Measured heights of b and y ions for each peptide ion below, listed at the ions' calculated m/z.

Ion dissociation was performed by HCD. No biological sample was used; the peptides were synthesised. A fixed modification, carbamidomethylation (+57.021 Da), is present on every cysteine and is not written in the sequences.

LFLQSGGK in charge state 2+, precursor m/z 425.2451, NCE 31
147.113 : 4 "y1"
204.134 : 6 "y2"
261.156 : 38 "y3"
261.160 : 38 "b2"
295.169 : 1 "y6(2+)"
348.188 : 54 "y4"
368.703 : 1 "y7(2+)"
374.244 : 1 "b3"
476.246 : 23 "y5"
589.330 : 100 "y6"
589.334 : 100 "b5"
736.399 : 46 "y7"

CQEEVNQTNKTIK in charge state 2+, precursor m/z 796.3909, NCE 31
147.113 : 40 "y1"
260.197 : 36 "y2"
289.096 : 100 "b2"
418.139 : 64 "b3"
547.182 : 72 "b4"
646.250 : 24 "b5"
666.796 : 30 "b11(2+)"
704.430 : 47 "y6"
723.338 : 28 "b12(2+)"
832.489 : 35 "y7"
946.532 : 90 "y8"
1045.600 : 61 "y9"
1174.643 : 48 "y10"
1303.685 : 95 "y11"

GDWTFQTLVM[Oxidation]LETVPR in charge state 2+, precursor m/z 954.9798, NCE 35
173.056 : 5 "b2"
175.119 : 14 "y1"
272.172 : 100 "y2"
359.135 : 20 "b3"
371.240 : 21 "y3"
460.183 : 28 "b4"
472.288 : 37 "y4"
480.763 : 1 "y8(2+)"
601.330 : 24 "y5"
607.251 : 6 "b5"
714.414 : 23 "y6"
735.310 : 3 "b6"
836.357 : 3 "b7"
861.450 : 30 "y7"
949.441 : 2 "b8"
960.518 : 32 "y8"
1048.510 : 2 "b9"
1073.602 : 21 "y9"
1174.650 : 32 "y10"
1302.709 : 24 "y11"
1449.777 : 14 "y12"
1550.825 : 4 "y13"

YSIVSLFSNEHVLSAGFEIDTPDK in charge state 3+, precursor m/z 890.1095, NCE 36
147.113 : 34 "y1"
251.103 : 57 "b2"
262.140 : 36 "y2"
359.193 : 100 "y3"
364.187 : 13 "b3"
460.240 : 51 "y4"
575.267 : 23 "y5"
688.351 : 18 "y6"
817.394 : 15 "y7"
886.429 : 9 "y16(2+)"
1021.484 : 8 "y9"
1092.521 : 10 "y10"
1179.553 : 25 "y11"
1292.637 : 29 "y12"
1391.705 : 11 "y13"

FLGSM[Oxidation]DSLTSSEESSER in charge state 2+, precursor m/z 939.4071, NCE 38
175.119 : 22 "y1"
261.160 : 20 "b2"
304.162 : 4 "y2"
318.181 : 8 "b3"
391.194 : 11 "y3"
478.226 : 30 "y4"
607.268 : 22 "y5"
736.311 : 14 "y6"
737.304 : 1 "y13(2+)"
823.343 : 32 "y7"
910.375 : 62 "y8"
1011.423 : 100 "y9"
1124.507 : 36 "y10"
1211.539 : 40 "y11"
1326.566 : 28 "y12"
1617.654 : 2 "y15"

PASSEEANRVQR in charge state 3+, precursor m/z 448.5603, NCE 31
169.097 : 12 "b2"
175.119 : 5 "y1"
256.129 : 2 "b3"
303.178 : 1 "y2"
372.217 : 5 "y6(2+)"
402.246 : 1 "y3"
436.738 : 6 "y7(2+)"
501.260 : 3 "y8(2+)"
544.776 : 12 "y9(2+)"
588.292 : 96 "y10(2+)"
623.810 : 100 "y11(2+)"

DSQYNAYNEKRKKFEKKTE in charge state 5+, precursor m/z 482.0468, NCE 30
148.060 : 59 "y1"
203.066 : 20 "b2"
249.108 : 15 "y2"
331.125 : 11 "b3"
377.203 : 8 "y3"
441.270 : 8 "y10(3+)"
484.284 : 10 "y11(3+)"
494.188 : 9 "b4"
505.298 : 5 "y4"
522.298 : 86 "y12(3+)"
576.653 : 100 "y13(3+)"
600.332 : 99 "y14(3+)"
634.341 : 10 "y5"
638.346 : 37 "y15(3+)"
661.401 : 8 "y10(2+)"
692.701 : 12 "y16(3+)"
781.409 : 6 "y6"

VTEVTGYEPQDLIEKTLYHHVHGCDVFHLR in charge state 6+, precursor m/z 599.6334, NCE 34
175.119 : 64 "y1"
201.123 : 100 "b2"
213.135 : 15 "y3(2+)"
286.669 : 22 "y4(2+)"
288.203 : 19 "y2"
330.166 : 56 "b3"
425.262 : 44 "y3"
429.234 : 20 "b4"
502.243 : 12 "y8(2+)"
505.246 : 19 "y12(3+)"
530.282 : 10 "b5"
559.600 : 12 "y13(3+)"
570.772 : 89 "y9(2+)"
572.330 : 76 "y4"
587.304 : 35 "b6"
597.295 : 19 "y14(3+)"
620.306 : 18 "y10(2+)"
630.978 : 19 "y15(3+)"
671.399 : 29 "y5"
673.676 : 27 "y16(3+)"
688.836 : 55 "y11(2+)"
716.690 : 31 "y17(3+)"
750.367 : 20 "b7"
754.385 : 15 "y18(3+)"
757.365 : 46 "y12(2+)"
786.426 : 35 "y6"
830.422 : 38 "y20(3+)"
838.897 : 49 "y13(2+)"
873.108 : 15 "y21(3+)"
895.439 : 26 "y14(2+)"
905.459 : 26 "y22(3+)"
945.963 : 26 "y15(2+)"
946.456 : 44 "y7"
1003.478 : 46 "y8"
1074.531 : 20 "y17(2+)"
1140.537 : 31 "y9"
1239.605 : 15 "y10"

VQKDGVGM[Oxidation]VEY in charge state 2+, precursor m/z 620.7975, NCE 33
182.081 : 100 "y1"
228.134 : 92 "b2"
311.124 : 19 "y2"
410.192 : 12 "y3"
416.205 : 79 "b8(2+)"
465.739 : 14 "b9(2+)"
471.256 : 16 "b4"
528.278 : 10 "b5"
530.261 : 8 "b10(2+)"
557.228 : 9 "y4"
627.346 : 28 "b6"
684.367 : 22 "b7"
831.403 : 86 "b8"
930.471 : 36 "b9"
1013.461 : 85 "y9"
1059.514 : 21 "b10"
1141.519 : 15 "y10"

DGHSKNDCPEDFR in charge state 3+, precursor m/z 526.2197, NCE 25
175.119 : 1 "y1"
310.115 : 12 "b3"
320.146 : 2 "b6(2+)"
322.187 : 98 "y2"
332.158 : 29 "y5(2+)"
377.659 : 17 "b7(2+)"
397.147 : 3 "b4"
412.174 : 13 "y6(2+)"
437.214 : 7 "y3"
457.675 : 36 "b8(2+)"
506.201 : 3 "b9(2+)"
525.242 : 2 "b5"
566.257 : 9 "y4"
570.722 : 8 "b10(2+)"
590.756 : 4 "y9(2+)"
628.236 : 100 "b11(2+)"
634.272 : 35 "y10(2+)"
639.284 : 1 "b6"
663.310 : 79 "y5"
702.802 : 1 "y11(2+)"
754.311 : 9 "b7"
823.340 : 12 "y6"
914.342 : 14 "b8"
938.367 : 1 "y7"

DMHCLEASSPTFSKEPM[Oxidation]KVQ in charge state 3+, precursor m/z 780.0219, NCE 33
147.076 : 100 "y1"
246.145 : 16 "y2"
374.189 : 3 "y6(2+)"
374.240 : 15 "y3"
384.134 : 46 "b3"
393.649 : 4 "b6(2+)"
429.168 : 2 "b7(2+)"
438.236 : 4 "y7(2+)"
481.752 : 3 "y8(2+)"
544.164 : 30 "b4"
618.328 : 33 "y5"
654.337 : 11 "y11(2+)"
657.248 : 19 "b5"
697.853 : 4 "y12(2+)"
747.371 : 11 "y6"
786.291 : 27 "b6"
857.328 : 25 "b7"
875.466 : 11 "y7"
944.360 : 6 "b8"
962.498 : 10 "y8"
1031.392 : 7 "b9"
1109.566 : 4 "y9"
1307.666 : 4 "y11"

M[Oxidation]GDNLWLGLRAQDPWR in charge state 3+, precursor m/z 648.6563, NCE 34
175.119 : 35 "y1"
205.064 : 7 "b2"
320.091 : 4 "b3"
361.198 : 4 "y2"
434.134 : 5 "b4"
458.251 : 100 "y3"
521.283 : 4 "y8(2+)"
547.218 : 2 "b5"
549.794 : 20 "y9(2+)"
606.336 : 28 "y10(2+)"
699.375 : 40 "y11(2+)"
701.337 : 3 "y5"
755.917 : 12 "y12(2+)"
772.374 : 2 "y6"
812.939 : 17 "y13(2+)"
870.452 : 9 "y14(2+)"
898.963 : 14 "y15(2+)"
1041.559 : 4 "y8"

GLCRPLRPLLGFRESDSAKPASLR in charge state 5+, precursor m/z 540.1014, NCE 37
171.113 : 5 "b2"
175.119 : 18 "y1"
272.166 : 42 "y5(2+)"
288.203 : 3 "y2"
331.143 : 1 "b3"
336.214 : 2 "y6(2+)"
375.235 : 25 "y3"
415.248 : 1 "y8(2+)"
427.245 : 15 "b7(2+)"
446.272 : 51 "y4"
487.245 : 3 "b4"
512.970 : 2 "b13(3+)"
532.313 : 2 "b9(2+)"
543.325 : 100 "y5"
555.984 : 1 "b14(3+)"
623.337 : 56 "b16(3+)"
652.348 : 27 "b17(3+)"
667.373 : 29 "y18(3+)"
676.027 : 10 "b18(3+)"
690.900 : 3 "b12(2+)"
718.725 : 26 "b19(3+)"
978.018 : 2 "b17(2+)"